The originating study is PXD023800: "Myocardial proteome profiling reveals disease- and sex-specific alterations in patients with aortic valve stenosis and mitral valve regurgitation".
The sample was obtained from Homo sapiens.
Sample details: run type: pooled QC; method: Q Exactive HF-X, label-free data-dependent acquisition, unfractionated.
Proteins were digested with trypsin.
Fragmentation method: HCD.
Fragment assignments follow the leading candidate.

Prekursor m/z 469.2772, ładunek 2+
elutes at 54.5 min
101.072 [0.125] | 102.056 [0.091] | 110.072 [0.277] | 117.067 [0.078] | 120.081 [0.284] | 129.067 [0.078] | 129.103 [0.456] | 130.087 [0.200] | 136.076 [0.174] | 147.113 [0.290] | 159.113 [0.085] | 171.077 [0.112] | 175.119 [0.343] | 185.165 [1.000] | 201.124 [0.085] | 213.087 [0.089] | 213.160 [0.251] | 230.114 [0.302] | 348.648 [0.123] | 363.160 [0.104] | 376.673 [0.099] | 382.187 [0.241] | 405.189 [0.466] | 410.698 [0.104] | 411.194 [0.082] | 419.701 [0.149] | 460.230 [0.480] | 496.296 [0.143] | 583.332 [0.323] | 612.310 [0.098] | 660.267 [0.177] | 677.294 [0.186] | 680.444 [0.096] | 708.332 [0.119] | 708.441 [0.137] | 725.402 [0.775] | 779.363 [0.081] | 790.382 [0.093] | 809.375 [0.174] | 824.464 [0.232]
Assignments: {"185.165": "a2", "725.402": "y6", "230.114": "y2", "213.160": "b2", "824.464": "y7", "708.441": "b6", "612.310": "y5", "680.444": "a6", "102.056": "E immonium", "213.087": "y2-NH3"}
ID: IVIRPEPN
Chance of being right: 95%
Modifications: none | Chemical formula: C42H72N12O12 | Calculated monoisotopic mass: 936.5393 Da | Precursor mass error: +0.6 ppm | Bond coverage: 4 of 7 | Precursor neutral mass: 936.540 Da | Peptide ends: one end was not made by the enzyme | Residues the ladder does not order: R4-E6, P7-N8